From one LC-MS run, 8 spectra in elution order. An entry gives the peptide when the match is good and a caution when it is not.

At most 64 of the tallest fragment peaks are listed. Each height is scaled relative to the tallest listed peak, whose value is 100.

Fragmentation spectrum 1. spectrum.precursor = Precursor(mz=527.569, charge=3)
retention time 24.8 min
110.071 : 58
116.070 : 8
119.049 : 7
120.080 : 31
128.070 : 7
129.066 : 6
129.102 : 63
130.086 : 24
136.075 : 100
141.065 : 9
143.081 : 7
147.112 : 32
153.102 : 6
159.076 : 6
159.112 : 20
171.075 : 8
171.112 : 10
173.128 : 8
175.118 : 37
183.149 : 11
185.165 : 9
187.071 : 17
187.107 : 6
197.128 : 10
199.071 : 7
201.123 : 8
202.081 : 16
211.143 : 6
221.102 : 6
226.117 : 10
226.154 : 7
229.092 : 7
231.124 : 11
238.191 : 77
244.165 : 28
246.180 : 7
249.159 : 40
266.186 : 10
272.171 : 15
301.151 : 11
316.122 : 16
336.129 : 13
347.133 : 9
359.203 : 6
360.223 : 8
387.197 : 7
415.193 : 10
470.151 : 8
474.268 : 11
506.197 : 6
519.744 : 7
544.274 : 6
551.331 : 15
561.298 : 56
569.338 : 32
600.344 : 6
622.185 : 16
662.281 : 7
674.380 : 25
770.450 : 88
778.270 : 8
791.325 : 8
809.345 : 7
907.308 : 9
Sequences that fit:
1) ST[Phospho]THDVGEISNNVK | 0.45
2) S[Phospho]TTHDVGEISNNVK | 0.30
3) STT[Phospho]HDVGEISNNVK | 0.20
The site of the modification is ambiguous.
Taxon: Saccharomyces cerevisiae
Ions assigned for the leading candidate: 147.112 is y1 | 246.180 is y2 | 360.223 is y3 | 474.268 is y4 | 561.298 is y5 | 674.380 is y6 | 622.185 is b5 | 778.270 is b7 | 907.308 is b8 | 129.102 is y1-H2O | 130.086 is y1-NH3 | 544.274 is y5-NH3 | 171.075 is b2-H3PO4 | 809.345 is b8-H3PO4 | 316.122 is internal SNN | 415.193 is internal SNNV | 110.071 is immonium H

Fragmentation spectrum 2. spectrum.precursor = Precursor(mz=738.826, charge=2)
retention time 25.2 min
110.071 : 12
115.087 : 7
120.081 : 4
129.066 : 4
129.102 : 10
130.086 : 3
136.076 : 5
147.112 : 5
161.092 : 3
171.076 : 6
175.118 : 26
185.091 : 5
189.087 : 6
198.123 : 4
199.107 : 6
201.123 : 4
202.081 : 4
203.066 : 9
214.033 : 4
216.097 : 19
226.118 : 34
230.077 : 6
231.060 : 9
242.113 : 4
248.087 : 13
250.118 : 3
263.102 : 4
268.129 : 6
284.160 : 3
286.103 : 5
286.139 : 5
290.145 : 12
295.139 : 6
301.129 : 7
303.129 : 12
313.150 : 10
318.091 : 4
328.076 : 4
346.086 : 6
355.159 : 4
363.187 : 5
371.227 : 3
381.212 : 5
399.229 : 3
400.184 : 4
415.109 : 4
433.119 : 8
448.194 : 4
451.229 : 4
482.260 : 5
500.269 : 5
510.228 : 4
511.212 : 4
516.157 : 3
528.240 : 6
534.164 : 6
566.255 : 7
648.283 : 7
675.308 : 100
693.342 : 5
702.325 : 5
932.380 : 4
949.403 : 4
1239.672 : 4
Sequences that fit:
1) TNSPQPTSLTSDND | 0.90
Calculated monoisotopic mass: 1475.6376 Da; Explained intensity: 28%; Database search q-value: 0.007; Taxon: Saccharomyces cerevisiae; Specificity: one end was not made by the enzyme; Order not shown by the fragments: T1-N2, P6-D12, N13-D14
Ions assigned: 248.087 is y2 | 949.403 is y9 | 216.097 is b2 | 303.129 is b3 | 400.184 is b4 | 528.240 is b5 | 230.077 is y2-H2O | 231.060 is y2-NH3 | 346.086 is y3-NH3 | 433.119 is y4-NH3 | 534.164 is y5-NH3 | 932.380 is y9-NH3 | 286.103 is b3-NH3 | 510.228 is b5-H2O | 511.212 is b5-NH3 | 268.129 is internal PTS-H2O | 286.139 is internal PTS | 295.139 is internal SPQ-H2O | 313.150 is internal SPQ | 500.269 is internal PTSLT

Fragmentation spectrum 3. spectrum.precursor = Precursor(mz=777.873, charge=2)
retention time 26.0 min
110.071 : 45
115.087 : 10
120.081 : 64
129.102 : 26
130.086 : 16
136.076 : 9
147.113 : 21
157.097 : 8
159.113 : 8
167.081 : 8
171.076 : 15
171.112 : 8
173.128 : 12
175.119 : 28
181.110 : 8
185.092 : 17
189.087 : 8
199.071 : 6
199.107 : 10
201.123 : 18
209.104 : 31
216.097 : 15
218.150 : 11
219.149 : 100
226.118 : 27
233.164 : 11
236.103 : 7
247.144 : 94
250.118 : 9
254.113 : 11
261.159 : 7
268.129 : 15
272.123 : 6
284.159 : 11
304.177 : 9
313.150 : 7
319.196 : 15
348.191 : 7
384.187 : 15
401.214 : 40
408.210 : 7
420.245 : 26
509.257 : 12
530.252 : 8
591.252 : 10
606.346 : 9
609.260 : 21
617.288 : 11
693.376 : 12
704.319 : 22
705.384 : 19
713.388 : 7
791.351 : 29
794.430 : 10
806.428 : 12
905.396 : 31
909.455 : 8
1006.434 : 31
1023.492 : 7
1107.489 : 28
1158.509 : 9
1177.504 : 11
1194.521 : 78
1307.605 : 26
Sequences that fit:
1) VFISTTNSSSEPER picked at isotope +1 | 0.90
Calculated monoisotopic mass: 1552.7369 Da; Explained intensity: 57%; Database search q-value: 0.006; Taxon: Saccharomyces cerevisiae; Order not shown by the fragments: V1-F2, P12-E13
Ions assigned: 175.119 is y1 | 401.214 is y3 | 530.252 is y4 | 617.288 is y5 | 704.319 is y6 | 791.351 is y7 | 905.396 is y8 | 1006.434 is y9 | 1107.489 is y10 | 1194.521 is y11 | 1307.605 is y12 | 247.144 is b2 | 384.187 is y3-NH3 | 1177.504 is y11-NH3 | 219.149 is a2 | 171.076 is internal ST-H2O | 173.128 is internal IS-CO | 189.087 is internal ST | 201.123 is internal IS | 216.097 is internal TN | 233.164 is internal FI-CO | 261.159 is internal FI | 348.191 is internal FIS | 120.081 is immonium F

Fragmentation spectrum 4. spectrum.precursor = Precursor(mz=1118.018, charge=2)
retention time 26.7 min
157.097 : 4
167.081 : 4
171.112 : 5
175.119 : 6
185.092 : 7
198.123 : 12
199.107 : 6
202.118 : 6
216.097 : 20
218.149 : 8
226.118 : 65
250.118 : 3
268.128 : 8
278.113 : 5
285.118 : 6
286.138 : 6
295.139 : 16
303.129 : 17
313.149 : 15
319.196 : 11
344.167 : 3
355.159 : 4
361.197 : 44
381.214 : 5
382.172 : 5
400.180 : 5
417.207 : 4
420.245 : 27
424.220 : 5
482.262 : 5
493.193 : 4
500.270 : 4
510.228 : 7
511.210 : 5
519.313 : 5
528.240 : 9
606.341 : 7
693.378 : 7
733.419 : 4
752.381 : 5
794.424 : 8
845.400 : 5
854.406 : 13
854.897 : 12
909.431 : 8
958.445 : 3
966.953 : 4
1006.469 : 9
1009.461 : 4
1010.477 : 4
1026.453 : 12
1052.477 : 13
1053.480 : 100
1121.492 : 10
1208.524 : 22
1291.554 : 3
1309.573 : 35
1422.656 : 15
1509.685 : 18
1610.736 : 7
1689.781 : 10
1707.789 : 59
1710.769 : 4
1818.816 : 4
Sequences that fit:
1) TNSPQPTSLTSDN[Ammonia-loss]DTSSVTTAK | 0.75
2) anything else | 0.25
Ions assigned: 218.149 is y2 | 319.196 is y3 | 420.245 is y4 | 519.313 is y5 | 606.341 is y6 | 693.378 is y7 | 794.424 is y8 | 1006.469 is y10 | 1121.492 is y11 | 1208.524 is y12 | 1309.573 is y13 | 1422.656 is y14 | 1509.685 is y15 | 1610.736 is y16 | 1707.789 is y17 | 966.953 is y19^2 | 1010.477 is y20^2 | 216.097 is b2 | 303.129 is b3 | 400.180 is b4 | 528.240 is b5 | 1291.554 is y13-H2O | 1689.781 is y17-H2O | 845.400 is y17-H2O^2 | 1818.816 is y18-NH3 | 958.445 is y19-NH3^2 | 285.118 is b3-H2O | 382.172 is b4-H2O | 510.228 is b5-H2O | 511.210 is b5-NH3 | 909.431 is b9-NH3 | 157.097 is internal SP-CO | 167.081 is internal SP-H2O | 171.112 is internal PT-CO | 185.092 is internal SP | 198.123 is internal PQ-CO | 199.107 is internal PT | 226.118 is internal PQ | 268.128 is internal PTS-H2O | 286.138 is internal PTS | 295.139 is internal SPQ-H2O | 313.149 is internal SPQ | 424.220 is internal PQPT | 500.270 is internal PTSLT

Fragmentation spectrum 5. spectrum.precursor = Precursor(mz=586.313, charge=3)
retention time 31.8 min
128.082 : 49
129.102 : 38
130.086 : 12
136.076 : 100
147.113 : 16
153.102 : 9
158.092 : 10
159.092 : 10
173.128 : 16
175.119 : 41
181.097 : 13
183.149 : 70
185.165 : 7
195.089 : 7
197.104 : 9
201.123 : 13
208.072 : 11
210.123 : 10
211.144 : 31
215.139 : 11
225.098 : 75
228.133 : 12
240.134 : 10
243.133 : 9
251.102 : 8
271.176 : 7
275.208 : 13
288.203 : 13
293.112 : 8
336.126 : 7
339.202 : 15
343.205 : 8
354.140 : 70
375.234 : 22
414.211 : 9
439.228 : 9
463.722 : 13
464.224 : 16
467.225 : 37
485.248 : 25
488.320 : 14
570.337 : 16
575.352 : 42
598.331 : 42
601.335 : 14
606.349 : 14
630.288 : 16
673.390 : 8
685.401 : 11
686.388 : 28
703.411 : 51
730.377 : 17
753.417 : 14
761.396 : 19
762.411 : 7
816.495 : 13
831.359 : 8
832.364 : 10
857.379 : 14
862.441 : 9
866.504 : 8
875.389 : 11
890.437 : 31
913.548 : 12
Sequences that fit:
1) RQEAIYELFTTEKK picked at isotope +1 | 0.99
Calculated monoisotopic mass: 1754.9203 Da; Explained intensity: 28%; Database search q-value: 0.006; Taxon: Saccharomyces cerevisiae; Order not shown by the fragments: R1-E3, T10-E12
Ions assigned: 147.113 is y1 | 275.208 is y2 | 606.349 is y5 | 753.417 is y6 | 866.504 is y7 | 414.211 is b3 | 485.248 is b4 | 598.331 is b5 | 761.396 is b6 | 890.437 is b7 | 129.102 is y1-H2O | 130.086 is y1-NH3 | 570.337 is a5 | 862.441 is a7 | 136.076 is immonium Y

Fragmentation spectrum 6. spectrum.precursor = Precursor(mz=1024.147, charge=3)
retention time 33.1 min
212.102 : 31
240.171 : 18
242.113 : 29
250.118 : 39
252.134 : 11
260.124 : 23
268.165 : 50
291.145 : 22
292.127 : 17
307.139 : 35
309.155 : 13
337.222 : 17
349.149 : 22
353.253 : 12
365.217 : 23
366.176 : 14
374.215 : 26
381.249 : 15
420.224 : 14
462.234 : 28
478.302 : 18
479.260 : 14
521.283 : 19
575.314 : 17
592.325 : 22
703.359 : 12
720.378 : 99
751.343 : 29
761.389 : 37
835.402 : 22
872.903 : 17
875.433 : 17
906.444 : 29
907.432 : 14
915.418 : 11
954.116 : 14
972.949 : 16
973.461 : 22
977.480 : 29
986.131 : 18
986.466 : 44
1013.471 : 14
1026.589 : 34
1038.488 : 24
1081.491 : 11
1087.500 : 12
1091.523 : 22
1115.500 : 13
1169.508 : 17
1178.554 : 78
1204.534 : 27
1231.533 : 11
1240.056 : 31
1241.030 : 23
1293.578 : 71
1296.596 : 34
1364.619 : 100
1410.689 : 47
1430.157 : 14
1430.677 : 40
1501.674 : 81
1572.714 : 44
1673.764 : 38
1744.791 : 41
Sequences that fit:
1) NPPGILAAM[Dioxidation]NDSIATAHADSNAADQAFAQR | 0.90
Calculated monoisotopic mass: 3069.4210 Da; Explained intensity: 72%; Taxon: Saccharomyces cerevisiae; Order not shown by the fragments: L6-A7, A8-M9, N10-D11, S12-I13, A28-R30
Ions assigned: 374.215 is y3 | 521.283 is y4 | 592.325 is y5 | 720.378 is y6 | 835.402 is y7 | 906.444 is y8 | 977.480 is y9 | 1091.523 is y10 | 1178.554 is y11 | 1293.578 is y12 | 1364.619 is y13 | 1501.674 is y14 | 751.343 is y14^2 | 1572.714 is y15 | 1673.764 is y16 | 1744.791 is y17 | 872.903 is y17^2 | 972.949 is y19^2 | 1087.500 is y21^2 | 1204.534 is y23^2 | 1296.596 is y25^2 | 1430.157 is y28^2 | 986.131 is y29^3 | 212.102 is b2 | 309.155 is b3 | 366.176 is b4 | 479.260 is b5 | 1240.056 is b25^2 | 703.359 is y6-NH3 | 291.145 is b3-H2O | 292.127 is b3-NH3 | 349.149 is b4-NH3 | 462.234 is b5-NH3 | 575.314 is b6-NH3 | 1038.488 is b21-H2O^2 | 1231.533 is b25-NH3^2 | 252.134 is internal PPG | 268.165 is internal PGI | 365.217 is internal PPGI | 381.249 is internal PGIL | 478.302 is internal PPGIL | 986.466 is y29^3+i

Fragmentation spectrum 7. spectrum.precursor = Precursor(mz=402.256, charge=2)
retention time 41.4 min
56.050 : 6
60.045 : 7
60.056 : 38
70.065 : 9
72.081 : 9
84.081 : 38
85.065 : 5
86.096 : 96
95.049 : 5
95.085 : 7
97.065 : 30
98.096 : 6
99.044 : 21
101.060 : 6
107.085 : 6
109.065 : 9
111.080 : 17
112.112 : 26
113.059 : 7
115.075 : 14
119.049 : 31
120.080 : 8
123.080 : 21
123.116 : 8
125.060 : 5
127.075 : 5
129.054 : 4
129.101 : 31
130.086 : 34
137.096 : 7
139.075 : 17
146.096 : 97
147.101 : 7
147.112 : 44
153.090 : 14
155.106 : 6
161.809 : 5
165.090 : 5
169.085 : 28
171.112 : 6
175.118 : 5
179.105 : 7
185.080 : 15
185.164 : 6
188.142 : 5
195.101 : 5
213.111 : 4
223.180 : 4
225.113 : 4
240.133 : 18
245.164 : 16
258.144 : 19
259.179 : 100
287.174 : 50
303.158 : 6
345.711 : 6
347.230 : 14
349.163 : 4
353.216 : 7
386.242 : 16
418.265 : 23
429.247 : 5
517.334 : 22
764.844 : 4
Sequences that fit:
1) [Delta:H(2)C(2)]-LFVASIK | 0.85
2) anything else | 0.15
Calculated monoisotopic mass: 802.4953 Da; Explained intensity: 50%; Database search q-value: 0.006; Taxon: Saccharomyces cerevisiae; Order not shown by the fragments: L1-F2, S5-I6
Ions assigned: 147.112 is y1 | 347.230 is y3 | 418.265 is y4 | 517.334 is y5 | 287.174 is b2 | 386.242 is b3 | 129.101 is y1-H2O | 130.086 is y1-NH3 | 112.112 is a1 | 259.179 is a2 | 240.133 is internal VAS-H2O | 258.144 is internal VAS | 60.045 is immonium S | 72.081 is immonium V | 84.081 is immonium K-NH3 | 86.096 is immonium L/I | 120.080 is immonium F

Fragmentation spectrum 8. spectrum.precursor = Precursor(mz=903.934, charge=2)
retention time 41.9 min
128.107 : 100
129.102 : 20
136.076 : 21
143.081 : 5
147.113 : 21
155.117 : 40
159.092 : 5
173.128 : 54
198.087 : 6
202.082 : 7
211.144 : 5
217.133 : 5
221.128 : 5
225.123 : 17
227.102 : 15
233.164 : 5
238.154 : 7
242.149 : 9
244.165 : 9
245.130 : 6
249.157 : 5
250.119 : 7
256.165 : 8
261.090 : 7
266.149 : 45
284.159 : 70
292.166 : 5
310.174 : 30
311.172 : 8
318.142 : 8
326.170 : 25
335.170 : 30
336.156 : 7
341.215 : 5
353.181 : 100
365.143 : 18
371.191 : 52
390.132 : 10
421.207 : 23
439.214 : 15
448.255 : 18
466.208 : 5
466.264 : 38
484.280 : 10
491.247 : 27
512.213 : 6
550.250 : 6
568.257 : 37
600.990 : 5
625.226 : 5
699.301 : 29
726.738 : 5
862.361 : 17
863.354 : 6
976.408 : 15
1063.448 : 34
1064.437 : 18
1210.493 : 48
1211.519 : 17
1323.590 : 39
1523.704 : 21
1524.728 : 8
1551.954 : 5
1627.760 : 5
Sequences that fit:
1) [Acetyl]-LQSILFSNYMEEYK | 0.90
Calculated monoisotopic mass: 1805.8546 Da; Explained intensity: 67%; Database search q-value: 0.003; Taxon: Saccharomyces cerevisiae; Order not shown by the fragments: L1-Q2
Ions assigned: 147.113 is y1 | 310.174 is y2 | 439.214 is y3 | 568.257 is y4 | 699.301 is y5 | 862.361 is y6 | 976.408 is y7 | 1063.448 is y8 | 1210.493 is y9 | 1323.590 is y10 | 1523.704 is y12 | 284.159 is b2 | 371.191 is b3 | 484.280 is b4 | 129.102 is y1-H2O | 292.166 is y2-H2O | 421.207 is y3-H2O | 550.250 is y4-H2O | 266.149 is b2-H2O | 353.181 is b3-H2O | 466.264 is b4-H2O | 128.107 is a1 | 256.165 is a2 | 202.082 is internal SN | 261.090 is internal ME | 365.143 is internal SNY | 390.132 is internal MEE | 512.213 is internal FSNY | 136.076 is immonium Y

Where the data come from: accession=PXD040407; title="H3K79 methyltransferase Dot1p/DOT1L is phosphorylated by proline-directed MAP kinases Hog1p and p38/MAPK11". The sample was taken from Saccharomyces cerevisiae. The study maps sites on the H3K79 methyltransferase Dot1p that are phosphorylated by the MAP kinase Hog1p, using in vitro kinase assays with dead-kinase controls (Hog1p-K52R, Hog1p-D144A) to rule out co-purified kinases. This entry holds one run: Dot1p purified from a yeast hog1 slt2 double-knockout strain. Sample details: material: purified Dot1p protein (gel band). Peptides were produced with trypsin as the protease. The mass spectrometer used for acquisition was Q Exactive HF.